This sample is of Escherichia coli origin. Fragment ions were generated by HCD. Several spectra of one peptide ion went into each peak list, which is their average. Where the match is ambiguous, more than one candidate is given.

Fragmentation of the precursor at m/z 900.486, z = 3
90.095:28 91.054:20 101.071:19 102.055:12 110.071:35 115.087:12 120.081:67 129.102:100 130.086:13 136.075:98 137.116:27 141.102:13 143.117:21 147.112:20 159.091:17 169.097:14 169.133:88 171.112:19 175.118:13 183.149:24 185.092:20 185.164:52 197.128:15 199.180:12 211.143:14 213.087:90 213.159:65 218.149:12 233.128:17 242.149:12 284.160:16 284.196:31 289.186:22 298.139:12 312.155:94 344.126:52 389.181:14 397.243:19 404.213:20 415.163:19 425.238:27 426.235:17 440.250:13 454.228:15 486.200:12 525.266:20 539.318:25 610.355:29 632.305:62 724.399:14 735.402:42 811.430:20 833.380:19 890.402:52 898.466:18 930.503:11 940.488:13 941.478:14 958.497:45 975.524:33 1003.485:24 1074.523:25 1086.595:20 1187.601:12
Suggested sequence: KGAELA[Trimethyl]NSFKPDVIIALGGGSPMDAAK (0.90)
Mods: trimethylation on A6
Chemical formula: C120H199N31O37S
Explained intensity: 39%
Bonds covered: 10 of 26
Protein: Bifunctional aldehyde-alcohol dehydrogenase AdhE (adhE, P0A9Q7)
Protein positions: 527-553
Species: Escherichia coli
Stretches of unproven order: K1-I14, G19-S21, P22-M23
Interpreted peaks:
- 102.06: imm(E)
- 120.08: b3-H2O²⁺
- 129.10: y1-H2O
- 130.09: y1-NH3
- 147.11: y1
- 169.10: b2-NH3
- 185.09: b4-NH3²⁺
- 218.15: y2
- 242.15: int(ALG)
- 289.19: y3
- 312.16: int(PDV)
- 344.13: int(PMD)
- 404.21: y4
- 415.16: int(PMDA)
- 425.24: int(PDVI)
- 440.25: int(KPDV)
- 486.20: int(PMDAA)
- 632.31: y6
- 833.38: y9
- 890.40: y10
- 1003.49: y11
- 1074.52: y12
- 1187.60: y13